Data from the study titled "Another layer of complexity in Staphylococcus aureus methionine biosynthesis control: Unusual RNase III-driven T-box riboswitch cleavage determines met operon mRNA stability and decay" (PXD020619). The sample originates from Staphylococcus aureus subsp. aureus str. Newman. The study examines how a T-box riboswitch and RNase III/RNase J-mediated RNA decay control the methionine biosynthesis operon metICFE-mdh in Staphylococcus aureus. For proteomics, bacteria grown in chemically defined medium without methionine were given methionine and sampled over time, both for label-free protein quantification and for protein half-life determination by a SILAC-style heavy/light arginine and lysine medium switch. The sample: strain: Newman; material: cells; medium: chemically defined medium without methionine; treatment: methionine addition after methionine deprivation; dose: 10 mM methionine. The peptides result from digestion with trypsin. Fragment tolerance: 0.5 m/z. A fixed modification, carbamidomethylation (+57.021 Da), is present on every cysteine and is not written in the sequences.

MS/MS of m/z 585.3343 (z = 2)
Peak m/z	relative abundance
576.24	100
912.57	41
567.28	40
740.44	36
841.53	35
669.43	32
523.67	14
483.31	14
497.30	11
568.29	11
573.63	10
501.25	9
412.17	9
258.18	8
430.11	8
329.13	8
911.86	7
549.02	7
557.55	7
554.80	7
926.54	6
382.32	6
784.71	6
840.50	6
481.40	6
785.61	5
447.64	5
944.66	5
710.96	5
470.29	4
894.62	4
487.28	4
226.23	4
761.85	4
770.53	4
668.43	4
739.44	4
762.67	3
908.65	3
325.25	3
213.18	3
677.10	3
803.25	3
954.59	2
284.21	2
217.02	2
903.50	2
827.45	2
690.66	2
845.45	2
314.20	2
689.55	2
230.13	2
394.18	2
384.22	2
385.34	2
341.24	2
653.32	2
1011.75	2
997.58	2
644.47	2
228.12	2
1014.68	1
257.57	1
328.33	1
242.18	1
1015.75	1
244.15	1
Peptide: TGVATASTVGVAK[Label:13C(6)15N(2)]
P(correct): 0.99
Not ruled out: none in contention
Mods: a heavy SILAC label on K13 | Chemical formula: C43[13C]6H88N12[15N]2O18 | Calculated mass: 1168.6543 Da | Explained intensity: 64% | Protein match: Lysostaphin resistance protein A (lyrA, A0A0H3KA40) | Protein positions: 300-312 | Neutral mass: 1168.654 Da
Matched peaks:
| m/z | ion |
|---|---|
| 226.23 | y2 |
| 258.18 | b3 |
| 325.25 | y3 |
| 329.13 | b4 |
| 382.32 | y4 |
| 412.17 | b5-H2O |
| 430.11 | b5 |
| 481.40 | y5 |
| 483.31 | b6-H2O |
| 497.30 | y11-H2O++ |
| 501.25 | b6 |
| 576.24 | parent-H2O++ |
| 669.43 | y7 |
| 740.44 | y8 |
| 770.53 | b9-H2O |
| 827.45 | b10-H2O |
| 841.53 | y9 |
| 845.45 | b10 |
| 894.62 | y10-H2O |
| 912.57 | y10 |
| 926.54 | b11-H2O |
| 944.66 | b11 |
| 997.58 | b12-H2O |